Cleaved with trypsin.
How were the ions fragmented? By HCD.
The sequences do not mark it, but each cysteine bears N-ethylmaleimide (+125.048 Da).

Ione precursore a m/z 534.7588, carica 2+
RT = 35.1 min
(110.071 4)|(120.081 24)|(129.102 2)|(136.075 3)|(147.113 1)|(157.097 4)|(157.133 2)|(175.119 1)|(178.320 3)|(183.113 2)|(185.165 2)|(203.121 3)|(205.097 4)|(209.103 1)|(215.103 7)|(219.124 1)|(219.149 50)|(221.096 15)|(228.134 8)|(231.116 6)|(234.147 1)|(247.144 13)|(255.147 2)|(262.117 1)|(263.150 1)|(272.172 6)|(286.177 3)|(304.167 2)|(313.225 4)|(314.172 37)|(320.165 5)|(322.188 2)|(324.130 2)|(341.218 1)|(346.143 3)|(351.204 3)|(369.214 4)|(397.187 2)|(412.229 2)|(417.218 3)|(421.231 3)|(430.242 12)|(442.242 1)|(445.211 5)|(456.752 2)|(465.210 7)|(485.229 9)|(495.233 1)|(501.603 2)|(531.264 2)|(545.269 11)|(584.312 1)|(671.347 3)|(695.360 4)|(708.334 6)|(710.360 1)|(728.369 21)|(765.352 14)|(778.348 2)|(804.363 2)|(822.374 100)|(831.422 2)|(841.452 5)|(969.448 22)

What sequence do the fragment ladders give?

The precursor at m/z 534.7588, charge 2+, has a neutral mass of 1067.503 Da.

The y ladder begins at 19.018 (water plus a proton) and is read from the C-terminus:
y1 175.119: +156.101 = R
y2 272.172: +97.053 = P
y4 430.242: +158.070 = possibly A + S, or G + T
y5 545.269: +115.027 = D
y6 708.334: +163.065 = Y
y7 765.352: +57.018 = G
y8 822.374: +57.022 = G
y9 969.448: +147.074 = F
The whole peptide (MH+) lies 99.06 above the last y ion, matching V

From a start of one proton (1.007), the b ions read from the N-terminal end:
b2 247.144: +246.137 = possibly F + V
b3 304.167: +57.023 = G

Together the steps give VFGGYD<gap 158.070>PR, with each open stretch written as its mass.

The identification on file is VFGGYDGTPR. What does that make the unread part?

GT weighs 158.069, for the gap of 158.070.
Calculated mass 1067.504 Da; observed 1067.503 Da.

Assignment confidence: 0.99
Annotation:
y1: 175.119
y2: 272.172
y4: 430.242
y5: 545.269
y6: 708.334
y7: 765.352
y8: 822.374
y9: 969.448
y9++: 485.229
b2: 247.144
b3: 304.167
y2-NH3: 255.147
y4-H2O: 412.229
y8-H2O: 804.363
a2: 219.149
int(FG): 205.097
int(FGG): 262.117
imm. F: 120.081
imm. Y: 136.075